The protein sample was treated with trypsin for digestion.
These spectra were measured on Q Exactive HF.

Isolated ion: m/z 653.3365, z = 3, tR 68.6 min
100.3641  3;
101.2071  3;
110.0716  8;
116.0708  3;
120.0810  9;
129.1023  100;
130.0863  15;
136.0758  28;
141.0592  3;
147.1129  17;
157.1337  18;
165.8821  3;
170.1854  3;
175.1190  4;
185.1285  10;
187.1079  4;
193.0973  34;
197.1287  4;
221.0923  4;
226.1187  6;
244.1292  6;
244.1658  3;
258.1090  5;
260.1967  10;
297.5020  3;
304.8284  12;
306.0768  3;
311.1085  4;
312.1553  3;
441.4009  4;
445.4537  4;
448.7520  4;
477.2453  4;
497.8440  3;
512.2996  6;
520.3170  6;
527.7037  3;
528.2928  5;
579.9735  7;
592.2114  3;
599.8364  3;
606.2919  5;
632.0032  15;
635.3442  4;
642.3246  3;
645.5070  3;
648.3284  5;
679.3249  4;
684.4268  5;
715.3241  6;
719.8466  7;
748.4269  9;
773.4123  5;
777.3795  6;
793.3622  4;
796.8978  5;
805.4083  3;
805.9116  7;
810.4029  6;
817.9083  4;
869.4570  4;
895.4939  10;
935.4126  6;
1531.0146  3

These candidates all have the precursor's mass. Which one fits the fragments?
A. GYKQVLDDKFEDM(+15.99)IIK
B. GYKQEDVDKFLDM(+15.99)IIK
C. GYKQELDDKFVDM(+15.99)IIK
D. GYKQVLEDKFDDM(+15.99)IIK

Answer: B

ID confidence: 99%
Matched peaks:
- y1-H2O, 129.1023
- a2, 193.0973
- imm. Y, 136.0758
- y1, 147.1129
- y1-NH3, 130.0863
- precursor-CH4SO^3, 632.0032
- y7, 895.4939
- y2, 260.1967
- y6, 748.4269
- imm. F, 120.0810
- y14^3, 579.9735
- b12^2, 719.8466
- y4, 520.3170
- b8, 935.4126
- y8^2, 512.2996
- y13-CH4SO^2, 773.4123
- y13-NH3^2, 796.8978
- b5, 606.2919
- y6-CH4SO, 684.4268
- b13^2, 793.3622
- y14^2, 869.4570
- b4, 477.2453
- y5, 635.3442
- b2, 221.0923
- y13^2, 805.4083